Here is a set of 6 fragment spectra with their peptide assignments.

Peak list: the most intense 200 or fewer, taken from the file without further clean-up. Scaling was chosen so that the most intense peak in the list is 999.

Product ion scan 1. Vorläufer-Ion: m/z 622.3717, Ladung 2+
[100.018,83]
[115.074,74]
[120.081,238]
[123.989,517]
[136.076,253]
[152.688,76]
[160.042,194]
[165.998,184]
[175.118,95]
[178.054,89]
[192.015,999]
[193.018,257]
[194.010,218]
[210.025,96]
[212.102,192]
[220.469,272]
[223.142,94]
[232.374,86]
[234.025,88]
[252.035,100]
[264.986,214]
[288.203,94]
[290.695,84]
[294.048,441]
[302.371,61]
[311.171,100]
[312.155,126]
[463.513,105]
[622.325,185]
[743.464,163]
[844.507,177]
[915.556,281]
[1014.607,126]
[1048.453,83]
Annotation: y1+ 175.12, y2+ 288.20, y7+ 743.46, y9+ 915.56, b2-H2O+ 212.10, b3-H2O+ 311.17, b3-NH3+ 312.16
Sequence: QTVATALTGLLR
Probability: 0.90
Precursor error: -0.6 ppm
Explained intensity: 16%
Neutral mass: 1242.729 Da
Order not fixed by the main ion series: Q1-V3, A4-T5, A6-L10

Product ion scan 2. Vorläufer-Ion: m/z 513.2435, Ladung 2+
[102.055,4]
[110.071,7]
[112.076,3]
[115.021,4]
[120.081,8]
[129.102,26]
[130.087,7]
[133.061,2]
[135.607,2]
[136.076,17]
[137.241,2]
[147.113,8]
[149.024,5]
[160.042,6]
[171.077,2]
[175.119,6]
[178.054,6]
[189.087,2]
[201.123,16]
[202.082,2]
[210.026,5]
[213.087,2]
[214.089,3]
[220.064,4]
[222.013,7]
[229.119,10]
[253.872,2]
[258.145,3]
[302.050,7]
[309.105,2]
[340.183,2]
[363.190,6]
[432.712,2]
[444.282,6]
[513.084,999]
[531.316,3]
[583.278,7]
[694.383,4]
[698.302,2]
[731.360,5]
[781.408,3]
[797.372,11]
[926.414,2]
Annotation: y1+ 147.11, y3+ 363.19, y5+ 583.28, y6+ 698.30, y7+ 797.37, y8+ 926.41, b2+ 229.12, y1-H2O+ 129.10, y1-NH3+ 130.09, y2-H2O+ 258.15, a2+ 201.12, imm E 102.06, imm Y 136.08
Sequence: VEVDGYSEK
Probability: 0.99
Precursor error: +1.1 ppm
Explained intensity: 10%
Neutral mass: 1024.472 Da
Order not fixed by the main ion series: G5-Y6, S7-E8

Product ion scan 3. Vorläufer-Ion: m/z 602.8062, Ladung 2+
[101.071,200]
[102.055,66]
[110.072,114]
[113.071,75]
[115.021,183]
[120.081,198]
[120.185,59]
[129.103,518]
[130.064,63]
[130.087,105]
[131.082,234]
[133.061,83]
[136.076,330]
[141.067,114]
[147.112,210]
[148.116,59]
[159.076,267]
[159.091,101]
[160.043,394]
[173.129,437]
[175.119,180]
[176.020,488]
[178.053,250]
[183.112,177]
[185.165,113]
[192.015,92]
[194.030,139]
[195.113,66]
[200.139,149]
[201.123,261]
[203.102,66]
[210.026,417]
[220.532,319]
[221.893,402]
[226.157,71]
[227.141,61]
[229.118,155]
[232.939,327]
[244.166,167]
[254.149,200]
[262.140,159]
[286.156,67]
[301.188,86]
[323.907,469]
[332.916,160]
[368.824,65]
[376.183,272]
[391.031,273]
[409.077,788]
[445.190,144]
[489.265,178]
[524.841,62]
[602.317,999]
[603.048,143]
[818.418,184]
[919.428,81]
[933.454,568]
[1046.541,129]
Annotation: y1+ 147.11, y2+ 262.14, y3+ 376.18, y4+ 489.27, y7+ 818.42, y8+ 933.45, y9+ 1046.54, b2+ 159.08, y1-H2O+ 129.10, y1-NH3+ 130.09, b2-H2O+ 141.07, b3-H2O+ 254.15, a2+ 131.08, a3+ 244.17, internal-IDSE 445.19, imm E 102.06, y1+ 13C 148.12
Sequence: ASIDSELLNDK
Probability: 0.99
Precursor error: -0.4 ppm
Explained intensity: 28%
Neutral mass: 1203.598 Da
Order not fixed by the main ion series: A1-S2, S5-L7

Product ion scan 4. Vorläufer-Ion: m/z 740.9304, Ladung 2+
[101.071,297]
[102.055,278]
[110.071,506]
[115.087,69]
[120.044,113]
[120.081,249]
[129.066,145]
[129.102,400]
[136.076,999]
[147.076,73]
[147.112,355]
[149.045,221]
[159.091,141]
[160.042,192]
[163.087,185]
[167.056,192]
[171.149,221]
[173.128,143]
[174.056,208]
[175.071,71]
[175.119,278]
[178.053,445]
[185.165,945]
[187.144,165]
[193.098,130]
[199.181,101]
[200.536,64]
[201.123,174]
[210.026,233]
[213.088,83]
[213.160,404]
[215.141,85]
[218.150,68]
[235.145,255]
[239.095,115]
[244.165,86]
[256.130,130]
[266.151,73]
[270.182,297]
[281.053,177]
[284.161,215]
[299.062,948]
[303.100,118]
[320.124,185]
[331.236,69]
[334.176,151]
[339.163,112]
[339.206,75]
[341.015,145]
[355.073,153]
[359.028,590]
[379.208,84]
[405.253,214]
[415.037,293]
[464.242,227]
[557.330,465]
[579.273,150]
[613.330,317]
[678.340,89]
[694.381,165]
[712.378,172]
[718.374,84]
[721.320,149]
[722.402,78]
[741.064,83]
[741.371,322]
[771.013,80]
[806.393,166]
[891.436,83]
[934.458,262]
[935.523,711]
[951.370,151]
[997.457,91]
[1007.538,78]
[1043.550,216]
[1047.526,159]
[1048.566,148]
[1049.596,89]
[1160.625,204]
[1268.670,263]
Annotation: y1+ 147.11, y2+ 218.15, y3+ 331.24, y5+ 557.33, y6+ 694.38, y9+ 935.52, b2+ 213.16, b3+ 270.18, y1-H2O+ 129.10, y2-NH3+ 201.12, a2+ 185.17, internal-GYL 334.18, internal-GALH 379.21, imm E 102.06, imm H 110.07, imm Y 136.08
Sequence: LVGYLGALHPELAK
Probability: 0.99
Precursor error: +0.9 ppm
Explained intensity: 34%
Neutral mass: 1479.846 Da
Order not fixed by the main ion series: L1-V2, Y4-L5, G6-L8, P10-E11

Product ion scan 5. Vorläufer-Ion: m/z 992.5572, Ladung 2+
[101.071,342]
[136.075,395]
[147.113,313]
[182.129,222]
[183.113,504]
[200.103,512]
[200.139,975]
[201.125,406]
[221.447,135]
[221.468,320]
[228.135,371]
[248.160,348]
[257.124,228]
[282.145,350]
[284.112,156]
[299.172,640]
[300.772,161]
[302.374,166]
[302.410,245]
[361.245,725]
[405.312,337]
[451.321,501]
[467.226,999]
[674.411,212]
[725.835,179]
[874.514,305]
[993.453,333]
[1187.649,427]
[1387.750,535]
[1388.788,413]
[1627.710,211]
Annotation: y1+ 147.11, y2+ 248.16, y3+ 361.25, y6+ 674.41, y8+ 874.51, y11+ 1187.65, b2+ 228.14, b3+ 299.17, b3-NH3+ 282.15, b5-NH3+ 467.23, a1+ 101.07, a2+ 200.14, internal-LS-H2O 183.11, internal-AQ 200.10, internal-LS 201.13, internal-AQG 257.12
Sequence: QVAQGLSINQASLEAILTK
Probability: 0.90
Precursor error: -0.1 ppm
Explained intensity: 64%
Neutral mass: 1983.100 Da
Order not fixed by the main ion series: Q1-V2, Q4-I8, N9-A11, S12-L13, E14-I16

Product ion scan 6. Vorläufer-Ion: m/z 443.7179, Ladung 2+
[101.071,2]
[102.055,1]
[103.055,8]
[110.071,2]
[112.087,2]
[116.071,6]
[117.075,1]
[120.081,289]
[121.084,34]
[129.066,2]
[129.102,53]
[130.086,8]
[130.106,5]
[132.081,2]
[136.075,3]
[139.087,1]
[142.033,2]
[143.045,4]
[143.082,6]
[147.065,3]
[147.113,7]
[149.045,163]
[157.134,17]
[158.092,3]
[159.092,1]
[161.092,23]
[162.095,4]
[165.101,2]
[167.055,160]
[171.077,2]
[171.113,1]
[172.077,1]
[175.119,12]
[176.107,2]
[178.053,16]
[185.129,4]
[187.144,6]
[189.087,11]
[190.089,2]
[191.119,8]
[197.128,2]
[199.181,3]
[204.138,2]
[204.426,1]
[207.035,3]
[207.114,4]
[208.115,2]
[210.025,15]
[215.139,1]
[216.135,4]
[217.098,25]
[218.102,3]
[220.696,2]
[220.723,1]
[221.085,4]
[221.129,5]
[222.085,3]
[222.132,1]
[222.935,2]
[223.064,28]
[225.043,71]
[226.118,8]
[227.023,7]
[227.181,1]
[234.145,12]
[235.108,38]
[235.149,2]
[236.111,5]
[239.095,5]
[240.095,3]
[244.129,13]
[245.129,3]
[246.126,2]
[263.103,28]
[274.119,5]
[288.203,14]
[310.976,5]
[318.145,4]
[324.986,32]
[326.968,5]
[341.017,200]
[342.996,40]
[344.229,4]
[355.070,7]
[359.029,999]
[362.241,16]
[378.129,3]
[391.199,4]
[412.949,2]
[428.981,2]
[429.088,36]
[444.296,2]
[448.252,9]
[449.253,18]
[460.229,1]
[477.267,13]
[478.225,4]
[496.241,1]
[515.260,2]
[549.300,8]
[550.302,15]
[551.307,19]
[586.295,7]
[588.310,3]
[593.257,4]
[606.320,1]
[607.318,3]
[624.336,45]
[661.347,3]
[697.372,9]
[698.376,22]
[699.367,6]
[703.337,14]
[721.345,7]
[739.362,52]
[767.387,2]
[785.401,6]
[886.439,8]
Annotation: y1+ 147.11, y2+ 234.15, y3+ 362.24, y4+ 477.27, y5+ 624.34, y6+ 739.36, b2+ 263.10, y1-H2O+ 129.10, y1-NH3+ 130.09, y2-H2O+ 216.14, y3-H2O+ 344.23, y5-H2O+ 606.32, y6-H2O+ 721.35, b5-H2O++ 318.15, a2+ 235.11, imm F 120.08, imm F 13C 121.08, y1-H2O+ 13C 130.11, y2+ 13C 235.15, a2+ 13C 236.11
Sequence: FDFDKSK
Probability: 0.99
Precursor error: -2.2 ppm
Explained intensity: 22%
Neutral mass: 885.421 Da
Order not fixed by the main ion series: none

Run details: The protease used was trypsin. Tandem mass spectra were obtained on Orbitrap Fusion. Peaks come from MaxQuant's processed lists, in which most multiply charged fragments are given as 1+.